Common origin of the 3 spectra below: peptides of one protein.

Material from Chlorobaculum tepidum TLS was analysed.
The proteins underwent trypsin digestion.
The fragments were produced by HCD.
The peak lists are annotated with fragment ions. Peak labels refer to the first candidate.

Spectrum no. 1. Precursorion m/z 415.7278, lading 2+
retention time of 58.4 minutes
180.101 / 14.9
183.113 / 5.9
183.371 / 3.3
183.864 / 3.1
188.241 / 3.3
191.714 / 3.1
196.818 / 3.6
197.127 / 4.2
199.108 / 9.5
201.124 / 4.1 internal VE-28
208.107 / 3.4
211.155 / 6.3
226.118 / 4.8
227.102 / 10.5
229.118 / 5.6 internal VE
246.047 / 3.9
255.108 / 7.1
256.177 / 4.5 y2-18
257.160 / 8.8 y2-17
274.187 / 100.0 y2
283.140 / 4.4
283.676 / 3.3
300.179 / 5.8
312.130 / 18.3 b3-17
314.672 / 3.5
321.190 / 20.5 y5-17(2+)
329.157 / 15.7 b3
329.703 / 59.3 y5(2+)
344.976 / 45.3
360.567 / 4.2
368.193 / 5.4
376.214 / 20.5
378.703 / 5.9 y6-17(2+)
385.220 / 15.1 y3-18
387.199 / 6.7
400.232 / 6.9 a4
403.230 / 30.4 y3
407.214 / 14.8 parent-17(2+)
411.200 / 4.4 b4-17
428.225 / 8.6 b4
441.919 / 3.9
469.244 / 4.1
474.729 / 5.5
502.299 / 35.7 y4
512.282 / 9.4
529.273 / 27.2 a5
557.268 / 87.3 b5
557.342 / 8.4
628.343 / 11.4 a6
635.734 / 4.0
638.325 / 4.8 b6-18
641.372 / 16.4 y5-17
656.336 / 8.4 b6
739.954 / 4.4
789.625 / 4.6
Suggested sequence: GDRVEVR 0.99

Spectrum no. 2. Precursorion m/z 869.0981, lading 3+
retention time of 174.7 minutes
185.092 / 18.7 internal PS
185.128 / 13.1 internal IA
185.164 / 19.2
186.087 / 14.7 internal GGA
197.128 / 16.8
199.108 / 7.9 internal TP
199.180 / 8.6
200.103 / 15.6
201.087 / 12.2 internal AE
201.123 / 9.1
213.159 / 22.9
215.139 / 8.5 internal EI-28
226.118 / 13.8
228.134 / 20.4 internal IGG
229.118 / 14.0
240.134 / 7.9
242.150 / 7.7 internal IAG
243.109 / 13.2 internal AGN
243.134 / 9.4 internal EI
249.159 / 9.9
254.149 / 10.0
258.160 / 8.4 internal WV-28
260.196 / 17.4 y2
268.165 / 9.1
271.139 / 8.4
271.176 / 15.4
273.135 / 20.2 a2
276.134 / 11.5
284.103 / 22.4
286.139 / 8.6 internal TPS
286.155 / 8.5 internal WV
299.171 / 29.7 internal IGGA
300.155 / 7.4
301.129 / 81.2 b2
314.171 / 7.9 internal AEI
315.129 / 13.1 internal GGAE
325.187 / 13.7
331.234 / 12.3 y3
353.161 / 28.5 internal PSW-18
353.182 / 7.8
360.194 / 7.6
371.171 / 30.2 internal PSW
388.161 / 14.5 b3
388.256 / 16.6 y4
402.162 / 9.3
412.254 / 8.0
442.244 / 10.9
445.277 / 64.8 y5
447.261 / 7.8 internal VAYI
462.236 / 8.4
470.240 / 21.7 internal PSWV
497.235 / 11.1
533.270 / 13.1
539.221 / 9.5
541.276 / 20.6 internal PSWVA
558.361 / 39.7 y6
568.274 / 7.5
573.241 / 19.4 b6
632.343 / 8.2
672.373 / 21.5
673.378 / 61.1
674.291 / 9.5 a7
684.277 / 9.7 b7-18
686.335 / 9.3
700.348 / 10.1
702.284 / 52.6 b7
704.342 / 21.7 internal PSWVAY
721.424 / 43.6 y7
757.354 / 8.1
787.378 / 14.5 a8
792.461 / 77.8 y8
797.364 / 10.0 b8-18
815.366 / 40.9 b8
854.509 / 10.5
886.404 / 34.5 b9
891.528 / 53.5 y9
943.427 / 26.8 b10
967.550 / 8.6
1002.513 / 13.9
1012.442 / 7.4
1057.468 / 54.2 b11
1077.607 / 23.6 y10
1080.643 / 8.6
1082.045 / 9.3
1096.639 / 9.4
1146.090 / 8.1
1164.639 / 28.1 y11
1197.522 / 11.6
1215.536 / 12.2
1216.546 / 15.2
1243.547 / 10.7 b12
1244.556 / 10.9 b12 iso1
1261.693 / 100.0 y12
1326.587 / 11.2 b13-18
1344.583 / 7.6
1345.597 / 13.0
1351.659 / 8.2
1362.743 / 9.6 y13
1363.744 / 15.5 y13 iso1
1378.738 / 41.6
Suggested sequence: YHSGGAEIAGNWTPSWVAYIGGALK 0.99

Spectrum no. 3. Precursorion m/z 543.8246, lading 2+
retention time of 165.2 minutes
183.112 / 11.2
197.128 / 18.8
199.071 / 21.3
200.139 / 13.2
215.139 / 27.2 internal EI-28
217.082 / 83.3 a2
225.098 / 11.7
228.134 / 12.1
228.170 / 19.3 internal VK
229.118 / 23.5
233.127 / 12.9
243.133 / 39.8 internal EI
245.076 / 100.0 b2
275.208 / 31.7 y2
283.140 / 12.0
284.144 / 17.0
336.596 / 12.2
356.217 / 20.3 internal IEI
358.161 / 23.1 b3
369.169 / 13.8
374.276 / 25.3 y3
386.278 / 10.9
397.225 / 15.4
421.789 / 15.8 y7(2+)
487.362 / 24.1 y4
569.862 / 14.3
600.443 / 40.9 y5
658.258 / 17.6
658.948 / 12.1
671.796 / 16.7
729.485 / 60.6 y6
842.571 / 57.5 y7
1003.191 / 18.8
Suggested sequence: DEIEILVKK 0.99

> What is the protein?
Magnesium-protoporphyrin IX monomethyl ester oxidative cyclase, 66 kDa subunit (bchE, H2VFK1).

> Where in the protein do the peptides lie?
YHSGGAEIAGNWTPSWVAYIGGALK (10-34), DEIEILVKK (231-239), GDRVEVR (389-395).

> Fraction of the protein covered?
The protein has 546 residues and they cover 41 of them (8%).